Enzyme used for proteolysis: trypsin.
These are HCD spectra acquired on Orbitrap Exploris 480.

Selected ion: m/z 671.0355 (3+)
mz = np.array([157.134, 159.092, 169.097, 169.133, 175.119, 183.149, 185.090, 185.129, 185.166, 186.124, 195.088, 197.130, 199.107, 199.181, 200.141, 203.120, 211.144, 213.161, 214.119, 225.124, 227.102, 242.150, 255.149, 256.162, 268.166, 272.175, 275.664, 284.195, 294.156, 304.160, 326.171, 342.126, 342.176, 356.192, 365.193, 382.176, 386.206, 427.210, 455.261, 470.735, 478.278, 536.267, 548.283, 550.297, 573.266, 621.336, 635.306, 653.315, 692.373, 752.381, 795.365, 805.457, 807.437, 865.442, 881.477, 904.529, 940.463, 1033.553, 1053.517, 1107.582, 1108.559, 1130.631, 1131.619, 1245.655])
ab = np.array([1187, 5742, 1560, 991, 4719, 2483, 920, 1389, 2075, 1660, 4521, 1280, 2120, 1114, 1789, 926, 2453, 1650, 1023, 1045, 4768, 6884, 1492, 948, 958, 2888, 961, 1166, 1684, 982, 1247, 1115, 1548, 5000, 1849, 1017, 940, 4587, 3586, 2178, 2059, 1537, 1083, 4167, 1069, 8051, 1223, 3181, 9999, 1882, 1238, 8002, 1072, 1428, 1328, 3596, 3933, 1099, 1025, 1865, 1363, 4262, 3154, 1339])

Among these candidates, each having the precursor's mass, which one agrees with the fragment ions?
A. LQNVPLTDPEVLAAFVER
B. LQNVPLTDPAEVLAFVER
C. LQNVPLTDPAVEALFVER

A
A count of matched b and y ions gives 15 for A, 11 for B and 10 for C.

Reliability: 0.99
Labelled peaks: 175.119 -> y1; 304.160 -> y2; 550.297 -> y4; 621.336 -> y5; 692.373 -> y6; 805.457 -> y7; 904.529 -> y8; 1033.553 -> y9; 1130.631 -> y10; 1245.655 -> y11; 242.150 -> b2; 356.192 -> b3; 455.261 -> b4; 881.477 -> b8; 1107.582 -> b10; 386.206 -> y3-NH3; 225.124 -> b2-NH3; 157.134 -> internal LA-CO; 169.133 -> internal VP-CO; 183.149 -> internal PL-CO; 185.129 -> internal LA; 185.166 -> internal VL-CO; 186.124 -> internal NV-CO; 197.130 -> internal VP; 199.107 -> internal PE-CO; 211.144 -> internal PL; 213.161 -> internal VL; 214.119 -> internal NV; 227.102 -> internal PE; 284.195 -> internal VLA; 326.171 -> internal PEV; 342.176 -> internal QNV; 653.315 -> internal PLTDPE
Likely co-fragmented peptide: GHVALAQLC(cam)IDHLDLDELVWIPTGHSWQK/5 at m/z 671.15, with 195.088 -> b2; 294.156 -> b3; 365.193 -> b4; 478.278 -> b5; 548.283 -> y4; 940.463 -> y8